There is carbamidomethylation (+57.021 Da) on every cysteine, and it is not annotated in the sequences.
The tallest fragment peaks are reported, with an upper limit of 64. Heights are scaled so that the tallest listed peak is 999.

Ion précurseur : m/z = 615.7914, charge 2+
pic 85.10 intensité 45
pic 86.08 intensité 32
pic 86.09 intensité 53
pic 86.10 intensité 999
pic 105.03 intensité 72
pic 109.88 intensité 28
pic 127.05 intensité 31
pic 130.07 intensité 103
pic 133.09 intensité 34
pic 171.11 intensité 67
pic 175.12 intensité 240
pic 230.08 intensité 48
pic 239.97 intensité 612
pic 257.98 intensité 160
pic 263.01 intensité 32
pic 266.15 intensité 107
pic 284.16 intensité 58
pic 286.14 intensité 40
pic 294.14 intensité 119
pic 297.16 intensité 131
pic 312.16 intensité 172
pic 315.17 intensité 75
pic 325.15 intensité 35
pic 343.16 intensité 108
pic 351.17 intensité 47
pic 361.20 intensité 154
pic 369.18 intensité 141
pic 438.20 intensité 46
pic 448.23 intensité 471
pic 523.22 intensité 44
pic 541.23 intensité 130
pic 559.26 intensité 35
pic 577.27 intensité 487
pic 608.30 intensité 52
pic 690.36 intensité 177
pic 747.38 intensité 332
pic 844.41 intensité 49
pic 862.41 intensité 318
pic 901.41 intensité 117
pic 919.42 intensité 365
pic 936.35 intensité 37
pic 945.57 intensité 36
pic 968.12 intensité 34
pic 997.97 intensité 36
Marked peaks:
y_1 +R: 175.12
y_2 +W: 361.20
y_3 +S: 448.23
y_4 +E: 577.27
y_5 +L: 690.36
y_6 +G: 747.38
y_7 +D: 862.41
y_8 +G: 919.42
b_3 +[Gln->pyro-Glu]-QSL: 312.16
b_4 +G: 369.18
b_6 +DG: 541.23
y_4-H2O: 559.26
y_8-H2O: 901.41
b_3-H2O: 294.14
b_4-H2O: 351.17
b_6-H2O: 523.22
a_3: 284.16
internal-LG: 171.11
internal-GDG: 230.08
internal-LGD: 286.14
internal-LGDG: 343.16
Imm-L/I: 86.10
Interpretation: [Gln->pyro-Glu]-QSLGDGLESWR
Probability correct: 99%
Modified residues: cyclisation to pyroglutamate on the N-terminus
Chemical formula: C53H79N15O19
Calculated mass: 1229.5677 Da
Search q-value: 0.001
Residues the ladder does not order: Q1-L3

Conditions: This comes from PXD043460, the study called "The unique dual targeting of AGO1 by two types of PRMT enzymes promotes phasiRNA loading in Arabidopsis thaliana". The biological source of the sample is Arabidopsis thaliana. The sample: extract: in-gel trypsin digest. Proteins were digested with trypsin. The mass spectrometer used for acquisition was Q Exactive.